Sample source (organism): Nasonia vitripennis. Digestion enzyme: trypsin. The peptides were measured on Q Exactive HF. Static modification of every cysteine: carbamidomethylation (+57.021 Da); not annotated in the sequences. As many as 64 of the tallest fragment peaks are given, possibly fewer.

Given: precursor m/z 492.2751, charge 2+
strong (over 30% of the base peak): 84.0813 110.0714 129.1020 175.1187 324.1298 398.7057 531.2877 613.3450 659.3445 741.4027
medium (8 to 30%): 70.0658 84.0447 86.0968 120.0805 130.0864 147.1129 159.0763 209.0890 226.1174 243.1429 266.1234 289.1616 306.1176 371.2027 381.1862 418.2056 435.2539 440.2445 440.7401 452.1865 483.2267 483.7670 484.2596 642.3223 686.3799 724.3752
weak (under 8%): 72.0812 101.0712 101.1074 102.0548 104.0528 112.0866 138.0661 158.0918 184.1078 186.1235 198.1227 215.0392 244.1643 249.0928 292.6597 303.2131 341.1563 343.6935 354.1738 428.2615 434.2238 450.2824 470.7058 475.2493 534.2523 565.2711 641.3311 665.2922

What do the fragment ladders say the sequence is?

The uncharged mass of the precursor at m/z 492.2751 (2+) is 982.536 Da.

In the y series, reading runs from the C-terminus and begins at water plus a proton (19.018):
y1 175.1187: +156.1009 = R
y2 303.2131: +128.0944 = K
y3 450.2824: +147.0693 = F
y4 613.3450: +163.0626 = Y
y5 741.4027: +128.0577 = Q
Spacing between the final y ion and MH+: 242.14 = possibly E + L/I, or K + N (order not shown)

b series | from N-terminus | start H+ (1.007):
b2 243.1429: +242.1356 = possibly E + L/I, or K + N (order not shown)
b3 371.2027: +128.0598 = Q

What the steps support is {242.1356}QYFKR; they leave the rest open.

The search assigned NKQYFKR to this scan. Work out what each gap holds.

242.1356 Da is NK, whose residues add up to 242.138.
Whole peptide: calculated 982.535 Da, measured 982.536.

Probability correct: 0.99
Identified fragments: 84.0447: immonium Q-NH3 | 84.0813: immonium K-NH3 | 101.0712: immonium Q | 101.1074: immonium K | 112.0866: immonium R-NH3 | 120.0805: immonium F | 158.0918: y1-NH3 | 175.1187: y1 | 226.1174: b2-NH3 | 243.1429: b2 | 303.2131: y2 | 354.1738: b3-NH3 | 371.2027: b3 | 435.2539: y6 2+ | 450.2824: y3 | 613.3450: y4 | 724.3752: y5-NH3 | 741.4027: y5
Probably co-isolated: DAHQIEGGR (2+), giving 289.1616: y3 | 324.1298: b3 | 418.2056: y4 | 452.1865: b4 | 531.2877: y5 | 565.2711: b5 | 659.3445: y6